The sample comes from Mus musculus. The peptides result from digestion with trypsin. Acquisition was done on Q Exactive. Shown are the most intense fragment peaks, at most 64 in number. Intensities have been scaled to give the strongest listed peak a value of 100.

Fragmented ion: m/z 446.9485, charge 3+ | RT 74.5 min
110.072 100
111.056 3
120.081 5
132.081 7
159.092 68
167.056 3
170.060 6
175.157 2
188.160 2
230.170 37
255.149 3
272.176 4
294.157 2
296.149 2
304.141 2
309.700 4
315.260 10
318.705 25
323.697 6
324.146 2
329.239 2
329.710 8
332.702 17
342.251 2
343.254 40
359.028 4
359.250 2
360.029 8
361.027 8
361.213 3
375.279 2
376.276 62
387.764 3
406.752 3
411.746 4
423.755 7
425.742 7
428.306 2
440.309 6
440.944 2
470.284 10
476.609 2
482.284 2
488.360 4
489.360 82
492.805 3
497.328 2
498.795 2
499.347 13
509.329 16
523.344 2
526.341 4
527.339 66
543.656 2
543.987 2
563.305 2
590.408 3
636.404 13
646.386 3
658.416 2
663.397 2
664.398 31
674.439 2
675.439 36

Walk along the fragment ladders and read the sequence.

The precursor ion (m/z 446.9485, charge 3+) has a neutral mass of 1337.824 Da.

y-ion series, C-terminus onward, starting at 19.018 (water plus a proton):
y1 376.276: +357.258 = K(+229.16)
y2 489.360: +113.084 = L/I
y3 675.439: +186.079 = W
Subtracting the last y ion from MH+: 663.39 = an unassigned stretch

b-ion ladder, read starting at the N-terminus, from a single proton (1.007):
b1 343.254: +342.247 = L/I with the terminal +229.16
b2 440.309: +97.055 = P
b3 527.339: +87.030 = S
b4 664.398: +137.059 = H
What remains between the final b ion and the whole peptide (MH+, less water)? 656.42 = an unassigned stretch

The peptide in the match is [+229.1629]-LPSHWLK[+229.1629], at 1337.823 Da by calculation. Note that the steps do not separate L from I.

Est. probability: 0.99
Annotated peaks: 110.072 (imm(H)); 159.092 (imm(W)); 230.170 (tag ion); 296.149 (internal HW-CO); 315.260 (a1); 323.697 (b4-H2O²⁺); 324.146 (internal HW); 329.710 (y3-NH3²⁺); 332.702 (b4²⁺); 343.254 (b1); 359.250 (y1-NH3); 376.276 (y1); 406.752 (y4²⁺); 425.742 (b5²⁺); 440.309 (b2); 440.944 (parent-H2O³⁺); 482.284 (b6²⁺); 489.360 (y2); 498.795 (y6²⁺); 499.347 (a3); 509.329 (b3-H2O); 527.339 (b3); 636.404 (a4); 646.386 (b4-H2O); 658.416 (y3-NH3); 664.398 (b4); 675.439 (y3)